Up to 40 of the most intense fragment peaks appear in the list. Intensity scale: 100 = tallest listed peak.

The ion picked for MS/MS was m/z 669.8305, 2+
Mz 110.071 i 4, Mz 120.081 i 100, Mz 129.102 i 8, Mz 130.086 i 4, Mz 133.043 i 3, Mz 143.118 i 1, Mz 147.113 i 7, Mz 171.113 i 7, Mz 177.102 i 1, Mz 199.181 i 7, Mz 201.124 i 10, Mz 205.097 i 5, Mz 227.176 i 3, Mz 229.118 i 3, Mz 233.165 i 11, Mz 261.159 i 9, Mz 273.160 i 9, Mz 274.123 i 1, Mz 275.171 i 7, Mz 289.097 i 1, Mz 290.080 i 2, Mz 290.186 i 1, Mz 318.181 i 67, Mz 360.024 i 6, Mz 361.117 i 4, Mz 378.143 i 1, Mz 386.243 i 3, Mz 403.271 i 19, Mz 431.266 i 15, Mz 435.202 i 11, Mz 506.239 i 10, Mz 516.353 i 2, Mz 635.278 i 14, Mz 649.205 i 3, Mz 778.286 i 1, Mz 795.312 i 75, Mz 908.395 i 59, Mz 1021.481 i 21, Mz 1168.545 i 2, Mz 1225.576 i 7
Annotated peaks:
- y1 +K, 147.113
- y3 +GA, 275.171
- y4 +C[Carbamidomethyl], 435.202
- y5 +A, 506.239
- y6 +E, 635.278
- y7 +C[Carbamidomethyl], 795.312
- y8 +I, 908.395
- y9 +L, 1021.481
- y10 +F, 1168.545
- y11 +G, 1225.576
- b2 +LG, 171.113
- b3 +F, 318.181
- b4 +L, 431.266
- y1-H2O, 129.102
- y1-NH3, 130.086
- y2-NH3, 201.124
- y7-NH3, 778.286
- a2, 143.118
- a3, 290.186
- a4, 403.271
- int. GF-CO, 177.102
- int. LI-CO, 199.181
- int. GF, 205.097
- int. LI, 227.176
- int. FL-CO, 233.165
- int. FL, 261.159
- int. IC[Carbamidomethyl], 274.123
- int. AC[Carbamidomethyl]G, 289.097
- int. C[Carbamidomethyl]E, 290.080
- int. C[Carbamidomethyl]EA, 361.117
- immonium F, 120.081
- immonium C(cam), 133.043
Possible peptides:
1) LGFLIC[Carbamidomethyl]EAC[Carbamidomethyl]GAK - high
Intensity explained: 94% | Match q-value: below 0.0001 | From protein: Translation initiation factor 2 subunit beta (eIF-2B, A0A060HU69) | Taxon: Nitrososphaera viennensis | Residues the ladder does not order: G10-A11

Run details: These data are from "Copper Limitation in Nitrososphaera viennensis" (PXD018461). The specimen is from Nitrososphaera viennensis EN76. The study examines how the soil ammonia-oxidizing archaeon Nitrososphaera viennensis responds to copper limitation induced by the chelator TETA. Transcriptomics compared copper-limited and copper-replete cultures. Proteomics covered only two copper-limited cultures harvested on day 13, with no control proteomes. Protease for the digest: trypsin. Spectrometer: Q Exactive Plus. Peaks come from MaxQuant's processed lists, in which most multiply charged fragments are given as 1+.